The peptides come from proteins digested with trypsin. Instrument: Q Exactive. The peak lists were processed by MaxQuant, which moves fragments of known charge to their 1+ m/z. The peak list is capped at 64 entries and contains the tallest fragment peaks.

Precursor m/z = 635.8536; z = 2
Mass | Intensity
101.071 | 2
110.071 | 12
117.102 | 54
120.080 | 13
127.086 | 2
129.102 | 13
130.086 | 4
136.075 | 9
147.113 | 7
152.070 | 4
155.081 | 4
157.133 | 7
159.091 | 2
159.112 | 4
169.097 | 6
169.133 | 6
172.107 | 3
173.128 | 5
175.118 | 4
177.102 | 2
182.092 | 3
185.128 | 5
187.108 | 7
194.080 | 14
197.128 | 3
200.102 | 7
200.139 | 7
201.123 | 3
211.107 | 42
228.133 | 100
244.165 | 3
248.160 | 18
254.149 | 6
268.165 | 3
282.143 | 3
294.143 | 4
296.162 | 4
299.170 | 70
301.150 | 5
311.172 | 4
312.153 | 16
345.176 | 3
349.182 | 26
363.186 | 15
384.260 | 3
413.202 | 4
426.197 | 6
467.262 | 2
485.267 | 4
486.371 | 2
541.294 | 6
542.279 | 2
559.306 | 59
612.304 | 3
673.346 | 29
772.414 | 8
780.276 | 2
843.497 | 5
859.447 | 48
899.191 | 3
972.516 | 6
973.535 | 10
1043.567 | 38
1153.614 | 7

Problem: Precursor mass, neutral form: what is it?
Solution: M = (m/z − 1.00728) × 2 = 1269.693 Da.

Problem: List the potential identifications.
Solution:
#1 VQAISVNPVDTK | confident, 99%

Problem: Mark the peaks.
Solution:
  147.11 y1
  248.16 y2
  363.19 y3
  559.31 y5
  673.35 y6
  772.41 y7
  859.45 y8
  1043.57 y10
  228.13 b2
  299.17 b3
  129.10 y1-H2O
  130.09 y1-NH3
  345.18 y3-H2O
  541.29 y5-H2O
  542.28 y5-NH3
  1153.61 y11-H2O
  211.11 b2-NH3
  282.14 b3-NH3
  200.14 a2
  157.13 AI-CO internal
  159.11 SV-CO internal
  169.10 SV-H2O internal
  169.13 PV-CO internal
  172.11 QA-CO internal
  173.13 IS-CO internal
  185.13 AI internal
  187.11 SV internal
  197.13 PV internal
  200.10 QA internal
  201.12 IS internal
  301.15 SVN internal
  311.17 VNP internal
  312.15 PVD internal
  413.20 PVDT internal
  426.20 NPVD internal
  101.07 imm. Q

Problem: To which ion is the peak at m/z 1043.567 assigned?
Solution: m/z 1043.567 is identified as y10, representing the last 10 residues (AISVNPVDTK), charge 1+.

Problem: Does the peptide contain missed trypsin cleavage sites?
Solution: Missed sites: 0.